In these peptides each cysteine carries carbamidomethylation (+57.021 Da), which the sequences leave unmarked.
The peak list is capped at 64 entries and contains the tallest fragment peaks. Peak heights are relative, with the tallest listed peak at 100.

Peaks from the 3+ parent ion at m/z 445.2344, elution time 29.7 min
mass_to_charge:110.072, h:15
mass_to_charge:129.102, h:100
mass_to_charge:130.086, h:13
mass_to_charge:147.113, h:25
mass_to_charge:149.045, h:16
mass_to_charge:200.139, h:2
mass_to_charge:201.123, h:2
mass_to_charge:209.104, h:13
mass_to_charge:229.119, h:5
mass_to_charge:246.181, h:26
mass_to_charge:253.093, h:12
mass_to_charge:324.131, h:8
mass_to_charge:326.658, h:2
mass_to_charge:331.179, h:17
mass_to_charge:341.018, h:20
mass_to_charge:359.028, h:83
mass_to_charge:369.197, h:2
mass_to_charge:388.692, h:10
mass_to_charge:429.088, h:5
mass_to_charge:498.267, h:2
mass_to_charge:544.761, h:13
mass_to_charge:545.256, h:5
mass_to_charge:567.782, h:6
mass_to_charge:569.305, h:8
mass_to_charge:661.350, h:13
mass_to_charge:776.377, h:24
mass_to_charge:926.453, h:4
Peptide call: AKAHDEIAHDVK [0.99]
Modifications: none | Calculated monoisotopic mass: 1332.6786 Da | Matched intensity: 50% | Backbone bonds with an ion: 7 of 11 | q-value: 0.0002 | Protein: Fatty acid oxidation complex subunit alpha (fadB, Q88L02) | Order not shown by the fragments: A1-K2, A3-H4, D5-E6, H9-D10
Assigned peaks:
- y1, 147.113
- y2, 246.181
- y4, 498.267
- y5, 569.305
- y8, 926.453
- y10(2+), 567.782
- b2, 200.139
- b6(2+), 326.658
- b10(2+), 544.761
- y1-H2O, 129.102
- y1-NH3, 130.086
- internal AHD, 324.131
- Imm-H, 110.072

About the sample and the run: The specimen is from Pseudomonas putida KT2440. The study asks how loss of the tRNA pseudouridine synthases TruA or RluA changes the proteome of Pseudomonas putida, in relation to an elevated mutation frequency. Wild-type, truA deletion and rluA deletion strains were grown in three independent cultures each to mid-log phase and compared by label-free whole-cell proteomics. The sample: strain: PaW85 (KT2440 isogenic); material: whole cells; genotype: wild type; medium: M9 glucose + casamino acids; time: mid-log phase. Enzymatic digestion was performed using trypsin. The measurements were made on LTQ Orbitrap XL.